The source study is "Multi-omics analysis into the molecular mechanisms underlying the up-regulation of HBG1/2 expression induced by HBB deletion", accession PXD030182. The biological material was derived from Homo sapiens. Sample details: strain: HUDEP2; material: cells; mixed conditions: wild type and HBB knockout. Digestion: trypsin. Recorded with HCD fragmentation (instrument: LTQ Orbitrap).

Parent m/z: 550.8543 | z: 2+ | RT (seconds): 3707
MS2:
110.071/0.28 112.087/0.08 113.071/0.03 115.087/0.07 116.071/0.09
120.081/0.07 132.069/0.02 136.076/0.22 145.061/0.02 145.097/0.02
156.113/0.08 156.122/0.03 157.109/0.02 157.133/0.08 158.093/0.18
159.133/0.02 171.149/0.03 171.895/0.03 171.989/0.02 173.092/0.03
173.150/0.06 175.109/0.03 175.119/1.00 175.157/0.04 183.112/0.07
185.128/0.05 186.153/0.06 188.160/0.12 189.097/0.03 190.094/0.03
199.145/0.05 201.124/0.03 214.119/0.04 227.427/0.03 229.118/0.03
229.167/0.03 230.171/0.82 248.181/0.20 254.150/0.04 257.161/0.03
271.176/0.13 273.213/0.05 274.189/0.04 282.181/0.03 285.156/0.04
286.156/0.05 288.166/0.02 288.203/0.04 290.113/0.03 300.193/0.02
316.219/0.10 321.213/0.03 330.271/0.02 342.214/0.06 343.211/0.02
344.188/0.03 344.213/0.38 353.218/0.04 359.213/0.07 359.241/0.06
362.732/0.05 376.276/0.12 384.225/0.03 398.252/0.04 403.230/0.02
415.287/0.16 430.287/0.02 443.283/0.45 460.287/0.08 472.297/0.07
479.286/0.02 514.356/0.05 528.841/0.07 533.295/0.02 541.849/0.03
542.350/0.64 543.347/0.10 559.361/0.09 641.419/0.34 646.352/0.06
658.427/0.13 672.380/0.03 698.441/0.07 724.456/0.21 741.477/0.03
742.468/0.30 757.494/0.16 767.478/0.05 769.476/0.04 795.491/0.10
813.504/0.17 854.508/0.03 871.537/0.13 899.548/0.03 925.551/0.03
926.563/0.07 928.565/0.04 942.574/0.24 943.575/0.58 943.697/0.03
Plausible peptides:
  (tmt)-NVVVTAIR 99%
Modifications: a TMT 6/10/11-plex tag on the N-terminus
Molecular formula: C46[13C]4H90N13[15N]O13
Precursor mass error: +2.2 ppm
Share of listed intensity explained: 60%
Cleavages seen: 7 of 7
From protein: Transcriptional repressor NF-X1 (NFX1, Q12986)
Residues: 1055-1062
Measured neutral mass: 1099.694 Da
Interpreted peaks: imm. R-NH3 (112.087), int TA-CO (145.097), y1-H2O (157.109), int AI-CO (157.133), y1-NH3 (158.093), int VV-CO (171.149), int TA (173.092), y1 (175.119), int VT-H2O (183.112), int AI (185.128), int VV (199.145), int VT (201.124), whole tag (230.171), y2-NH3 (271.176), int VVT-H2O (282.181), y2 (288.203), int VVT (300.193), a1 (316.219), y3-NH3 (342.214), b1 (344.213), y3 (359.241), a2 (415.287), b2 (443.283), y4 (460.287), a3 (514.356), p-H2O^2+ (541.849), b3 (542.350), y5 (559.361), b4 (641.419), y6 (658.427), b5-H2O (724.456), b5 (742.468), y7 (757.494), b6-H2O (795.491), b6 (813.504)